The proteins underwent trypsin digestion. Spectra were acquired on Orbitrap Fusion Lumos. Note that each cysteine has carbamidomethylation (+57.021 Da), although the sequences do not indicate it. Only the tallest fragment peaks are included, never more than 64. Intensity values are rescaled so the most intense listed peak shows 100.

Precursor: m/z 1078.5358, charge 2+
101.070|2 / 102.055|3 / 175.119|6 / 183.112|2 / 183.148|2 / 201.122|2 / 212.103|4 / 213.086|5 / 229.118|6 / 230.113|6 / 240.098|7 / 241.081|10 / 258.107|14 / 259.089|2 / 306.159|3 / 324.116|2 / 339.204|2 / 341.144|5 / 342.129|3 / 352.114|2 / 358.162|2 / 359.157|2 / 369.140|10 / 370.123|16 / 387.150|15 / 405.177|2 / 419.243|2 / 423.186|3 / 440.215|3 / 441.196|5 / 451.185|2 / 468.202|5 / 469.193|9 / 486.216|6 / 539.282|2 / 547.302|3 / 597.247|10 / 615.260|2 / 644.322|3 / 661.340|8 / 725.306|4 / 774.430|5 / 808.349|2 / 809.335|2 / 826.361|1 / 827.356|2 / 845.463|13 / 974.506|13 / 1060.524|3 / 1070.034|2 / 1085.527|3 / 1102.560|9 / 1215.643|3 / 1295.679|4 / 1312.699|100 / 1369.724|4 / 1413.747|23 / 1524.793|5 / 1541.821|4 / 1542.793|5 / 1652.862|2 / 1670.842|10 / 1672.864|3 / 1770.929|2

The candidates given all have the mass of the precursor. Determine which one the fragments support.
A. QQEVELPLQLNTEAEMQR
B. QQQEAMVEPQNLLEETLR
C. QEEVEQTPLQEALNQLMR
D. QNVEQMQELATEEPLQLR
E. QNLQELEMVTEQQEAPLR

C, QEEVEQTPLQEALNQLMR.

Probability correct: 99%
Peak identities: 101.070 [a1]; 102.055 [E immonium]; 175.119 [y1]; 201.122 [internal EV-CO]; 229.118 [internal EV]; 230.113 [a2]; 240.098 [b2-H2O]; 241.081 [b2-NH3]; 258.107 [b2]; 259.089 [internal EE]; 306.159 [y2]; 339.204 [internal PLQ]; 358.162 [internal EEV]; 359.157 [a3]; 369.140 [b3-H2O]; 370.123 [b3-NH3]; 387.150 [b3]; 419.243 [y3]; 468.202 [b4-H2O]; 469.193 [b4-NH3]; 486.216 [b4]; 539.282 [internal PLQEA]; 547.302 [y4]; 597.247 [b5-H2O]; 615.260 [b5]; 644.322 [y5-NH3]; 661.340 [y5]; 725.306 [b6-H2O]; 774.430 [y6]; 826.361 [b7-H2O]; 845.463 [y7]; 974.506 [y8]; 1070.034 [prec-NH3 2+]; 1085.527 [y9-NH3]; 1102.560 [y9]; 1215.643 [y10]; 1295.679 [y11-NH3]; 1312.699 [y11]; 1413.747 [y12]; 1524.793 [y13-NH3]; 1541.821 [y13]; 1670.842 [y14]